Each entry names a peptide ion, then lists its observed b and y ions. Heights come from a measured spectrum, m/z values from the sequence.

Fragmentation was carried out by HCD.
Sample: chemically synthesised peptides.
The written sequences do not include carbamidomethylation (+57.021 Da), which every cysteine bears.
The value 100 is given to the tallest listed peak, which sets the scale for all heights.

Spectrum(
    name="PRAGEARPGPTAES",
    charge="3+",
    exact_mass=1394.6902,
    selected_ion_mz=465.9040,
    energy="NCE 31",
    mz=[106.050,235.092,254.161,369.704,446.741,495.267,511.262,545.791,581.310,645.831],
    y=[32,3,3,6,13,2,5,41,93,100],
    ann=["y1","y2","b2","b7 2+","b9 2+","b10 2+","b5","b11 2+","b12 2+","b13 2+"]
)

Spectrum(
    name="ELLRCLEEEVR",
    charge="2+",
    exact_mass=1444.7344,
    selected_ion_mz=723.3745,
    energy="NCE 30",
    mz=[175.119,243.134,274.187,356.218,403.230,512.319,522.263,532.273,586.784,602.311,658.853,661.315,774.399,785.434,914.476,934.430,1043.519,1172.562,1271.630],
    y=[39,10,100,1,17,10,2,24,7,2,37,8,9,3,23,22,24,81,16],
    ann=["y1","b2","y2","b3","y3","b4","b8 2+","y4","b9 2+","y9 2+","y10 2+","y5","y6","b6","b7","y7","b8","b9","b10"]
)

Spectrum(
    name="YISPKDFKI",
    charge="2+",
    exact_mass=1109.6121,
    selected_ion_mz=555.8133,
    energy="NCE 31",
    mz=[132.102,260.197,277.155,295.171,364.187,374.224,407.265,417.740,474.282,490.266,522.292,650.387,704.361,747.440,834.472,851.430,947.556,979.525],
    y=[10,12,45,4,12,9,21,32,5,2,10,9,33,38,100,8,9,4],
    ann=["y1","y2","b2","b5 2+","b3","y6 2+","y3","y7 2+","y8 2+","b8 2+","y4","y5","b6","y6","y7","b7","y8","b8"]
)

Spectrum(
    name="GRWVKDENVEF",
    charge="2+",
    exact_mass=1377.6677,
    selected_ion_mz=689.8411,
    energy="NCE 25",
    mz=[166.086,214.130,295.129,394.197,400.209,436.225,493.246,499.278,508.240,542.780,607.302,627.373,637.283,742.399,752.310,871.442,880.405,985.485,1084.553,1165.552,1213.596],
    y=[8,5,9,2,2,2,11,32,2,47,100,14,3,12,1,11,4,10,24,2,2],
    ann=["y1","b2","y2","y3","b3","b7 2+","b8 2+","b4","y4","b9 2+","b10 2+","b5","y5","b6","y6","b7","y7","b8","b9","y9","b10"]
)

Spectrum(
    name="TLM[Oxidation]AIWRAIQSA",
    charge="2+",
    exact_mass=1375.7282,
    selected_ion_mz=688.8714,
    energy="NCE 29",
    mz=[177.087,215.139,305.146,433.212,480.260,546.296,831.447,944.531,1015.568,1072.597,1162.604],
    y=[35,41,27,43,27,22,100,36,40,51,42],
    ann=["y2","b2","y3","b4","b8 2+","b5","y7","y8","y9","b9","y10"]
)

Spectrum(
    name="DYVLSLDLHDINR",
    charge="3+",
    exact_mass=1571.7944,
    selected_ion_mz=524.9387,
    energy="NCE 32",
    mz=[175.119,279.098,289.162,327.670,378.166,384.212,402.246,441.725,498.267,517.273,541.783,598.325,647.859,654.332,767.416,806.393,882.443,995.527,1082.559,1195.643],
    y=[8,95,6,21,21,22,22,25,29,40,100,86,36,58,26,2,41,11,27,2],
    ann=["y1","b2","y2","y5 2+","b3","y6 2+","y3","y7 2+","y8 2+","y4","y9 2+","y10 2+","y11 2+","y5","y6","b7","y7","y8","y9","y10"]
)

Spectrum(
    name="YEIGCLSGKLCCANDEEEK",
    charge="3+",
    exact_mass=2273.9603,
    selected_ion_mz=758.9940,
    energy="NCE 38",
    mz=[147.113,276.155,293.113,405.198,406.197,534.241,649.268,726.808,763.310,770.324,826.866,834.348,935.392,935.892,991.934,994.378,1154.409,1267.493,1395.588,1452.609,1539.641,1652.725],
    y=[17,18,100,11,5,18,12,5,17,8,3,17,6,3,2,15,22,20,2,8,8,2],
    ann=["y1","y2","b2","y3","b3","y4","y5","y12 2+","y6","y13 2+","y14 2+","y7","y16 2+","b16 2+","y17 2+","y8","y9","y10","y11","y12","y13","y14"]
)

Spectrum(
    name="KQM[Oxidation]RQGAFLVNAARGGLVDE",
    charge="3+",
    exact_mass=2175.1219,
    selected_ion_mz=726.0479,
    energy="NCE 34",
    mz=[148.060,257.161,263.087,362.156,373.196,408.714,482.245,538.787,588.321,645.343,745.384,794.430,816.421,851.452,886.974,887.458,907.994,957.528,960.491,963.483,1001.501,1015.042,1076.567,1100.569,1175.635,1213.654,1360.715],
    y=[55,6,86,5,3,27,67,54,16,6,12,3,41,13,4,37,25,9,4,13,100,8,10,43,4,10,3],
    ann=["y1","b2","y2","y3","y7 2+","y8 2+","b8 2+","b9 2+","b10 2+","b11 2+","y7","b14 2+","y8","b16 2+","y17 2+","y9","b17 2+","b18 2+","y18 2+","b8","y10","b19 2+","b9","y11","b10","y12","b12"]
)

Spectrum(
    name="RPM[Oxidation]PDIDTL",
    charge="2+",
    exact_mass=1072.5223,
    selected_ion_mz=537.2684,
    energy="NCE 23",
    mz=[132.102,233.150,254.161,307.142,348.177,363.684,401.197,421.197,471.721,613.276,673.340,726.360,820.376,841.387,942.435],
    y=[35,50,6,3,5,4,13,11,70,11,5,34,4,100,77],
    ann=["y1","y2","b2","b5 2+","y3","b6 2+","b3","b7 2+","b8 2+","b5","y6","b6","y7","b7","b8"]
)